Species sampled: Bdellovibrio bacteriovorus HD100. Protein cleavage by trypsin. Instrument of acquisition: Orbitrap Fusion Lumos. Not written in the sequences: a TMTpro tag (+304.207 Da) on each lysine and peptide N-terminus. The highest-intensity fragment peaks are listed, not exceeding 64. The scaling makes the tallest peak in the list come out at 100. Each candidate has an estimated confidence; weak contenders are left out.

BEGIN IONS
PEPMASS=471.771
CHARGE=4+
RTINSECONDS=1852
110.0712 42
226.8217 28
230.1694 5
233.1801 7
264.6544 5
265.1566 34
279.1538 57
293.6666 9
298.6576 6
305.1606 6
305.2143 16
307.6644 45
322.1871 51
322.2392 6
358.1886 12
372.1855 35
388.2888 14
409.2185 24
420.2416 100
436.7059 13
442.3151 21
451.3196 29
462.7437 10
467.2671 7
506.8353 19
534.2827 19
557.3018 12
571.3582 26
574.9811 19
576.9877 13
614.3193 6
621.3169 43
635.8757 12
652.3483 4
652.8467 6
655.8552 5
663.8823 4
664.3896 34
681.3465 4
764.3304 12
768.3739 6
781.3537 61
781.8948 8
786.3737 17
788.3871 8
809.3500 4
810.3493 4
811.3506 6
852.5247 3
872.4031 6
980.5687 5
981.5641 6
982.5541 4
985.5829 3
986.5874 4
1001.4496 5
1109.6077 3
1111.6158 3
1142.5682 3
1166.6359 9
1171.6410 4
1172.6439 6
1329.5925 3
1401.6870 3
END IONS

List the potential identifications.
1. DHGEEEKK: secure

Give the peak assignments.
451.3196 [y(1) +K]; 442.3151 [y(2)(2+) +K]; 506.8353 [y(3)(2+) +E]; 571.3582 [y(4)(2+) +E]; 635.8757 [y(5)(2+) +E]; 664.3896 [y(6)(2+) +G]; 420.2416 [b(1) +D]; 557.3018 [b(2) +H]; 279.1538 [b(2)(2+)]; 614.3193 [b(3) +G]; 307.6644 [b(3)(2+)]; 372.1855 [b(4)(2+) +E]; 872.4031 [b(5) +E]; 436.7059 [b(5)(2+)]; 1001.4496 [b(6) +E]; 298.6576 [b(3)-18(2+)]; 467.2671 [prec-18(4+)]; 110.0712 [imm(H)]; 305.2143 [tag ion]

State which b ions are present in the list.
b1, b2, b3, b4, b5 and b6.

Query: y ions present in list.
y1, y2, y3, y4, y5 and y6.

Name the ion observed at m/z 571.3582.
The peak at m/z 571.3582 comes from y(4)(2+), that is, the last 4 residues (EEKK), charge 2+.